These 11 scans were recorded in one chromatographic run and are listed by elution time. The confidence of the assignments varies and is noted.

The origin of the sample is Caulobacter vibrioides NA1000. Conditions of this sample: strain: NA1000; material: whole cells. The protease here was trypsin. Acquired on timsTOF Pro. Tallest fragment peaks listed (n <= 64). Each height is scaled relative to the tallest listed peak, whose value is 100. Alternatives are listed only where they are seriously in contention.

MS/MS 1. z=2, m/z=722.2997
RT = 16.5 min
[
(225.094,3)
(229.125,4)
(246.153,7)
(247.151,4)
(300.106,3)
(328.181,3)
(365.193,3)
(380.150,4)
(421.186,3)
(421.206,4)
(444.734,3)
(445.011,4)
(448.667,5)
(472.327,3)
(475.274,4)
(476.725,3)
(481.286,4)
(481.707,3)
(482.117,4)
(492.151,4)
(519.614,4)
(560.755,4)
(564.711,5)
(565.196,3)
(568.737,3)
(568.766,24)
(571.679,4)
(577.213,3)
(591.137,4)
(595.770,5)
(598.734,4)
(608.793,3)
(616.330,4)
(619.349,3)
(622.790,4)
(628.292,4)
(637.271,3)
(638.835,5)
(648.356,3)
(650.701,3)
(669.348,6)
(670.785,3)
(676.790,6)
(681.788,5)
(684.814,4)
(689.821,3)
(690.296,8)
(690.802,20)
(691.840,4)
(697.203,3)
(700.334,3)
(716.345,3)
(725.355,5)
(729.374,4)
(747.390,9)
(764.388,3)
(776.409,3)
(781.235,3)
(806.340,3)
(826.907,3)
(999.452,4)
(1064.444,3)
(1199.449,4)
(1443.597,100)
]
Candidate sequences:
1. M(ox)C(cam)HHDMAAIDAR | high
What each peak is: {"y2-NH3": 229.125, "y2": 246.153, "y7-H2O++": 365.193, "y10++": 568.766, "y6": 616.330, "p-CH4SO++": 690.296, "b5": 697.203, "y7-H2O": 729.374, "y7": 747.390, "y9": 999.452}

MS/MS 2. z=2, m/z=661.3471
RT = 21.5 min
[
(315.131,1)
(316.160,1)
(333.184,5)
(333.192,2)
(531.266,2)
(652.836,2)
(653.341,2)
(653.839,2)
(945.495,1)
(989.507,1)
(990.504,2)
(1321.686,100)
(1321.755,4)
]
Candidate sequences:
1. RGPTTYVVDASR | low
What each peak is: {"y3-NH3": 316.160, "y3": 333.192, "p-NH3++": 652.836, "p-NH3++ 13C": 653.341, "p-NH3++ 13C2": 653.839, "b9": 989.507, "p": 1321.686}

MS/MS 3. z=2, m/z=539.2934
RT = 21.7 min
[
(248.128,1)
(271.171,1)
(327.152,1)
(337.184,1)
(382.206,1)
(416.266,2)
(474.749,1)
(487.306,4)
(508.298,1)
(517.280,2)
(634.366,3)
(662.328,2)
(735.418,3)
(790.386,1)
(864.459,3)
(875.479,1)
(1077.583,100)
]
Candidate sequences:
1. GRETFAQLR | high
What each peak is: {"y3": 416.266, "y4": 487.306, "y5": 634.366, "b6": 662.328, "y6": 735.418, "b7": 790.386, "y7": 864.459, "p": 1077.583}

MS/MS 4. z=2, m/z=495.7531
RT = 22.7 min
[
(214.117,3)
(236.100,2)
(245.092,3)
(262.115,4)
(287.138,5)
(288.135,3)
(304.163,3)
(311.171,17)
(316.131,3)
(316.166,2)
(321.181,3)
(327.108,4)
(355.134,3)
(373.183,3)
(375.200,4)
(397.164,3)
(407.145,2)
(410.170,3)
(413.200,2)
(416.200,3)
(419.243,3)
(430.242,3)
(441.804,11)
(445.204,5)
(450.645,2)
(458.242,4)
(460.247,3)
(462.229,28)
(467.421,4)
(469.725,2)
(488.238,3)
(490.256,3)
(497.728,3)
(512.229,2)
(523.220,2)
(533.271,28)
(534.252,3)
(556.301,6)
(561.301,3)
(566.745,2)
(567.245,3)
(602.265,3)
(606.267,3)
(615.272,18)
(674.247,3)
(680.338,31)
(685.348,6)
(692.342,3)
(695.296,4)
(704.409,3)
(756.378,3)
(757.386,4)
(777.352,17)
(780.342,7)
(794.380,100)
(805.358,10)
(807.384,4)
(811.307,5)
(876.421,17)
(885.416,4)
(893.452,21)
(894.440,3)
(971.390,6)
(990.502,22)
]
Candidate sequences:
1. PVNFASAER | high
What each peak is: {"y2-NH3": 287.138, "y2": 304.163, "b3": 311.171, "y3": 375.200, "y4-NH3": 445.204, "b4": 458.242, "y4": 462.229, "y5": 533.271, "y6": 680.338, "y7-NH3": 777.352, "y7": 794.380, "y8-NH3": 876.421, "y8": 893.452, "p": 990.502}

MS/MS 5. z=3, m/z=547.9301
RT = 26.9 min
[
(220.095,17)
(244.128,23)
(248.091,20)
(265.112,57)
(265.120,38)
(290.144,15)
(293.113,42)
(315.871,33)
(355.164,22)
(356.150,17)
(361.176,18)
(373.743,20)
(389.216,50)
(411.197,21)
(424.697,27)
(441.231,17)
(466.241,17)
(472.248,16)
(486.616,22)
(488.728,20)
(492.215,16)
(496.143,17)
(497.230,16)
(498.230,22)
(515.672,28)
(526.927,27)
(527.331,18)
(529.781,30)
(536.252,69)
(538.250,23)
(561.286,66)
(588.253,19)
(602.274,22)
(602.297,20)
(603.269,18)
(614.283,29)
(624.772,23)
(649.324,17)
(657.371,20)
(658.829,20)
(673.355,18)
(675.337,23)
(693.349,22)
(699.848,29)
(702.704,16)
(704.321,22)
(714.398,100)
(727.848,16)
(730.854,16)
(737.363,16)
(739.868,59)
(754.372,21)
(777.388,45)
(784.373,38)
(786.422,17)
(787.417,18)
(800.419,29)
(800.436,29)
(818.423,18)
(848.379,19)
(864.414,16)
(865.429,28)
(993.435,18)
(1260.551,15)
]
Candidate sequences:
1. YEIDKESGALM(ox)VDR | very high
What each peak is: {"a2": 265.120, "y2": 290.144, "b2": 293.113, "y3": 389.216, "y4-CH4SO": 472.248, "y9-NH3++": 488.728, "b9++": 497.230, "y4": 536.252, "y10++": 561.286, "b5": 649.324, "y12++": 675.337, "y13-H2O++": 730.854, "y13++": 739.868, "y7": 777.388, "b7-NH3": 848.379, "y8": 864.414, "b9": 993.435}

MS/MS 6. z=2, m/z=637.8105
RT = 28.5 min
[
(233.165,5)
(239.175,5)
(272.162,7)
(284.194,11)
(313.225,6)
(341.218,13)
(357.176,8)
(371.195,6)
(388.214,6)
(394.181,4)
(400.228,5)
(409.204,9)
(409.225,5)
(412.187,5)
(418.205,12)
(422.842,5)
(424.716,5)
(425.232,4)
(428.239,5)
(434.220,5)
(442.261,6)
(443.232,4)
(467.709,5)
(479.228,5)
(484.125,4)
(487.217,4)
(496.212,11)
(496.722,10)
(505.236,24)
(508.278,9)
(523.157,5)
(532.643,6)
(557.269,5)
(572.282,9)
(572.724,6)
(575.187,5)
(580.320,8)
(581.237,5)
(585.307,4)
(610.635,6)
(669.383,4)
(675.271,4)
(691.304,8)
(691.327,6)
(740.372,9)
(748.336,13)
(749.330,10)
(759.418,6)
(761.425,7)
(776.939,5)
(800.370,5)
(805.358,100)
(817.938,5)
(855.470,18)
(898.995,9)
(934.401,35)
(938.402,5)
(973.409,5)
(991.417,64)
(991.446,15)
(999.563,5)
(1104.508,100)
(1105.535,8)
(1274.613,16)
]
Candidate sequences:
1. AVLGEGGWSQDR | very high
What each peak is: {"b3": 284.194, "a4": 313.225, "b4": 341.218, "internal LGEG": 357.176, "y7-H2O++": 394.181, "y3": 418.205, "y8++": 467.709, "y9++": 496.212, "y4": 505.236, "y6": 748.336, "y7": 805.358, "y8": 934.401, "y9-H2O": 973.409, "y9": 991.417, "y10": 1104.508, "p": 1274.613}

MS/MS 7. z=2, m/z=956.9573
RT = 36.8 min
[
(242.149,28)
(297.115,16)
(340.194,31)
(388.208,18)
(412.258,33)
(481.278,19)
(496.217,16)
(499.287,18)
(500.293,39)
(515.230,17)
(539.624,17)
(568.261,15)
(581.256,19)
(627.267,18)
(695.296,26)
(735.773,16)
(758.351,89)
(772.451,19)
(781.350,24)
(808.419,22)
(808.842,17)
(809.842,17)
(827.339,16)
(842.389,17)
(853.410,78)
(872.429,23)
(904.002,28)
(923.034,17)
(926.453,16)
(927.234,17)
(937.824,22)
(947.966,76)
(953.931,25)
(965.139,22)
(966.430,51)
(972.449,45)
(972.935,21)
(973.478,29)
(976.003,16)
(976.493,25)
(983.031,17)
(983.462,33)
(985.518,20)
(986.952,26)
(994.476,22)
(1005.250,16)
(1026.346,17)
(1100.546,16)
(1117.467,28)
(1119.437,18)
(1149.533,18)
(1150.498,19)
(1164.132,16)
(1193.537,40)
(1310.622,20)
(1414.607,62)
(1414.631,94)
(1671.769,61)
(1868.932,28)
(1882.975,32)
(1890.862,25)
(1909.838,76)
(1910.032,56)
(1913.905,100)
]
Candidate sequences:
1. AAVIGSPSLQYMNQM(ox)MR | low
2. AAVIGSPSLQYMNQMM(ox)R | low
The doubt is over which residue is modified.
What each peak is, assuming the first: {"b3": 242.149, "b5": 412.258, "b6-H2O": 481.278, "b6": 499.287, "y4": 581.256, "y5": 695.296, "p-H2O++": 947.966, "y8": 1117.467, "y11": 1414.631, "y14": 1671.769}

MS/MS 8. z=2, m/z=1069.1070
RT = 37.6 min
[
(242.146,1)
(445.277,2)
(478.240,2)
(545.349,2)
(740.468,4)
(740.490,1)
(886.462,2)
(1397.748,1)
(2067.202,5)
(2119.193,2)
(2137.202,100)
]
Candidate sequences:
1. GYKEPTPIQAQAIPVVLQGK | low
What each peak is: {"y4": 445.277, "y7": 740.468, "b8": 886.462, "b13": 1397.748, "p": 2137.202}

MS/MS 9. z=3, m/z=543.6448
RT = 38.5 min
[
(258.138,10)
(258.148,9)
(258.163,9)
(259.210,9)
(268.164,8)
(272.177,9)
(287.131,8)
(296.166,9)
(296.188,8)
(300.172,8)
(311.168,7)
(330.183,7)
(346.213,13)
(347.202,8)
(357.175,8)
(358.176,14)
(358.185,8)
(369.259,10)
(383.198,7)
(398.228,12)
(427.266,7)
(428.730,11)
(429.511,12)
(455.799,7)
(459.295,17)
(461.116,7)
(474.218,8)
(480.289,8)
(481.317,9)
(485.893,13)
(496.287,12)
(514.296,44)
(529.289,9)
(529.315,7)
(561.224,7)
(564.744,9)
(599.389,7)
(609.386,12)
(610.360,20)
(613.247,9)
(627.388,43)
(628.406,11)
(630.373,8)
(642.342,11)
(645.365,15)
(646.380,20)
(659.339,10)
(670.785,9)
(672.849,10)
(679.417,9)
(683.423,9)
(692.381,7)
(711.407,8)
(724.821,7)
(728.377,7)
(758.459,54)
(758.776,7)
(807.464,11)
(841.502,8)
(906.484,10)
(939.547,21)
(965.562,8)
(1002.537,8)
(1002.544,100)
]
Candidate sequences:
1. KQSAVIPM(ox)LWLAQK | high
What each peak is: {"y2-NH3": 258.148, "y3": 346.213, "y4": 459.295, "b5-H2O": 496.287, "b5": 514.296, "a6": 599.389, "b6-NH3": 610.360, "b6": 627.388, "y5": 645.365, "y6": 758.459, "y7-CH4SO": 841.502, "y8": 1002.544}

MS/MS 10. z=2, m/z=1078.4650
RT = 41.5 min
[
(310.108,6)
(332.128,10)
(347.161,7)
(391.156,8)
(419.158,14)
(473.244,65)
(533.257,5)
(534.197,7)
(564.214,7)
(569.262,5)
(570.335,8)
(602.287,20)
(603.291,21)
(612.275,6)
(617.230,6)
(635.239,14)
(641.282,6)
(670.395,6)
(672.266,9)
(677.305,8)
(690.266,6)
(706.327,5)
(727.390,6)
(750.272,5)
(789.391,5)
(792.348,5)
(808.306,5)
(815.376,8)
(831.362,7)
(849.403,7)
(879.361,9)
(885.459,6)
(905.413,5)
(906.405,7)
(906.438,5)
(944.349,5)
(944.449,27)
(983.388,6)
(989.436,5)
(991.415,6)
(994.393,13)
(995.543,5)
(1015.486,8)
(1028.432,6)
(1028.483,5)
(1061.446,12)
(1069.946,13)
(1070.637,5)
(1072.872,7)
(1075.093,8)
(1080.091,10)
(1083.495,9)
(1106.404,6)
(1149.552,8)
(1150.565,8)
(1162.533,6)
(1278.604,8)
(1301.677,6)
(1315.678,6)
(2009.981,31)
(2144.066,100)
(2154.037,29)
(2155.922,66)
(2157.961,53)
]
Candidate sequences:
1. SAMEESMLDFAENVEPNSR | high
What each peak is: {"internal AME": 332.128, "b4": 419.158, "y4": 473.244, "y5": 602.287, "b6-H2O": 617.230, "b6": 635.239, "b8": 879.361, "y8": 944.449, "b9": 994.393, "y9": 1015.486, "p-NH3++": 1069.946, "y10": 1162.533, "p": 2155.922}

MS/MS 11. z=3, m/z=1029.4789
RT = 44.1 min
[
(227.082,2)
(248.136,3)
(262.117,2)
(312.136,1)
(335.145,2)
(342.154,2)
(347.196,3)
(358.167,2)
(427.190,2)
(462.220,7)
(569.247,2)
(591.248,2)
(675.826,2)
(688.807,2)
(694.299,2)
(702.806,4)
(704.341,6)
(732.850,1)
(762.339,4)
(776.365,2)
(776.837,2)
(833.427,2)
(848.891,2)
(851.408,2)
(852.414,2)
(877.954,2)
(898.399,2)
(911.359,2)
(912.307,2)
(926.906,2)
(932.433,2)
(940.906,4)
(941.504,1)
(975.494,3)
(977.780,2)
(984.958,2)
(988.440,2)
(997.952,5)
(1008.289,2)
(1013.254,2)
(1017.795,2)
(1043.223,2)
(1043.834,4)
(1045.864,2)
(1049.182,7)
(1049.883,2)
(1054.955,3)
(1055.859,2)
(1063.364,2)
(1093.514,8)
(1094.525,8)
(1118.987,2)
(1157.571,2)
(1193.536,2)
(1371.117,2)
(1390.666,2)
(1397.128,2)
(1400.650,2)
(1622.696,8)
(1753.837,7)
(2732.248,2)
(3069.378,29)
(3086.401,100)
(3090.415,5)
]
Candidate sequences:
1. TGGAADDEGHPEPVAFAGNSINQFLEDAEK | high
What each peak is: {"y3": 347.196, "b5": 358.167, "y4": 462.220, "b15++": 702.806, "y6": 704.341, "y13++": 732.850, "y7": 851.408, "y7 13C": 852.414, "b10": 911.359, "b20++": 940.906, "y18++": 975.494, "b21-H2O++": 988.440, "y9": 1093.514, "y9 13C": 1094.525, "y12-NH3": 1390.666, "b28-H2O++": 1397.128, "y26++": 1400.650, "b17": 1622.696, "y16": 1753.837, "p": 3086.401}